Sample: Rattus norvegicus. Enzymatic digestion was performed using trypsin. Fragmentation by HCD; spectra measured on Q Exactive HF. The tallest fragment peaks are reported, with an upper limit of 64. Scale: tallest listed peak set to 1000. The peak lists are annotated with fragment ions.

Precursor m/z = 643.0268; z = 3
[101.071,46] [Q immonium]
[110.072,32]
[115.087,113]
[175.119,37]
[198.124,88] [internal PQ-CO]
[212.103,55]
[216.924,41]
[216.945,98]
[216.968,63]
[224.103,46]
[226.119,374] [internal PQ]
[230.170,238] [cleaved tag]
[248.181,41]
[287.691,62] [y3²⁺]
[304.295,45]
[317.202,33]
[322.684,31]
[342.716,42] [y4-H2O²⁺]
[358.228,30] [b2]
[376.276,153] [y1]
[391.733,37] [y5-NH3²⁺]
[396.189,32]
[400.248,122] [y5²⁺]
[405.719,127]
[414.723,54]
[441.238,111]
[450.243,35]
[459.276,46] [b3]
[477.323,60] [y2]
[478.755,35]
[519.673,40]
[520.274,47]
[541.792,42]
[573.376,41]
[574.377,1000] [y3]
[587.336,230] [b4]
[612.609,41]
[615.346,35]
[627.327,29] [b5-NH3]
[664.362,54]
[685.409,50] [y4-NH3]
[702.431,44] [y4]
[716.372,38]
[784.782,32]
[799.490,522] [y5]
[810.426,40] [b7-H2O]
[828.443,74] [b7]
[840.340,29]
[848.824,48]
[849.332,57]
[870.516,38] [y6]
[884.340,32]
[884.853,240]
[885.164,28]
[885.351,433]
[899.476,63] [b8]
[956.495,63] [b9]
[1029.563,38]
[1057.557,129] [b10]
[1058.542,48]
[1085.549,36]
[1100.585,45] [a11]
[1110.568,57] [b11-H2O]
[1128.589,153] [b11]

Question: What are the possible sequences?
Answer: [+229.1629]-GATQGPSAGTAPQPTK[+229.1629] 99%

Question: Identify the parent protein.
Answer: Zinc finger protein 830 (Znf830, Q3MHS2), residues 87 to 102.